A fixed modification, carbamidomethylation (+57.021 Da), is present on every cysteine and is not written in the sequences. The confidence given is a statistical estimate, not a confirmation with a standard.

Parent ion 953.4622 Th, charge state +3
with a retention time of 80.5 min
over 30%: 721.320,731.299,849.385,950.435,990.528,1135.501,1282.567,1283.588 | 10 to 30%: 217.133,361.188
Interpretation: SGPFGQLFRPDNFIFGQTGAGNNW(diox)AK
Posterior probability: 35%
Observed mass: 2857.365 Da
Assignments: 721.320: y6+, 849.385: y8+ +GA, 950.435: y9+ +T, 1135.501: y11+ +GQ, 1282.567: y12+ +F, 990.528: b9+

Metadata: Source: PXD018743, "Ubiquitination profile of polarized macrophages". Taxon: Mus musculus. The sample: material: macrophages; treatment: interleukin-4; extract: K-ε-GG ubiquitin remnant peptide enrichment. Proteolysis: trypsin. MS/MS on Q Exactive, fragmentation by HCD.